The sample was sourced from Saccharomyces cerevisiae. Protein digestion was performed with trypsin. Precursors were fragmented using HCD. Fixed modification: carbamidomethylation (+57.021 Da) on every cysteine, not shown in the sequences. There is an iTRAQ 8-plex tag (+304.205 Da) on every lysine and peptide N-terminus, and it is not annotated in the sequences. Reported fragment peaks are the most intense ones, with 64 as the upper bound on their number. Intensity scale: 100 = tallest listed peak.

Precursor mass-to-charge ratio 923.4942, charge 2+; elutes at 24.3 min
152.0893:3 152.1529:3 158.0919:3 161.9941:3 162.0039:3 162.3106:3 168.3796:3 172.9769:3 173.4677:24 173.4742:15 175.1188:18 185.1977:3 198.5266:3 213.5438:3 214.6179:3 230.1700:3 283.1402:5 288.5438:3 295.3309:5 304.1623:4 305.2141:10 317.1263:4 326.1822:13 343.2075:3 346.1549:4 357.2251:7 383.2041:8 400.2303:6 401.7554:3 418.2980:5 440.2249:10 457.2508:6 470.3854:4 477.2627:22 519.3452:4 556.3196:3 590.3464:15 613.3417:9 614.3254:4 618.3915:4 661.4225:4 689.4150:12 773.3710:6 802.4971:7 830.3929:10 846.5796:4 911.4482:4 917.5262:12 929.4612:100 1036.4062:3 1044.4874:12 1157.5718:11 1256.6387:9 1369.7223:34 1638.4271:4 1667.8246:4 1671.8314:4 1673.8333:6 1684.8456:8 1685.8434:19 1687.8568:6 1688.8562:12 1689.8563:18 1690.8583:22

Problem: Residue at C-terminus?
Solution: Residue: arginine (R).

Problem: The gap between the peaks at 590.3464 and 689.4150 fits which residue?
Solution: Gap: 99.0686 | Match: valine (V) | Residue mass: 99.0684

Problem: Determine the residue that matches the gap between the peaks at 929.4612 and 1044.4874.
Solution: Observed 115.0262, residue mass 115.0269, matched to aspartate (D).

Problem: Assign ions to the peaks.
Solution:
175.1188,y1+
343.2075,y3+
400.2303,y4+
457.2508,y5+
556.3196,y6+
613.3417,y7+
773.3710,y8+
830.3929,y9+
929.4612,y10+
1044.4874,y11+
1157.5718,y12+
1256.6387,y13+
1369.7223,y14+
477.2627,b2+
590.3464,b3+
689.4150,b4+
802.4971,b5+
917.5262,b6+
158.0919,y1-NH3+
326.1822,y3-NH3+
383.2041,y4-NH3+
440.2249,y5-NH3+
661.4225,a4+
283.1402,int. GGPA
317.1263,int. VGC
305.2141,intact tag

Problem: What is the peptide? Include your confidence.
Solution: GDLVLDVGCGVGGPAR, probability 99%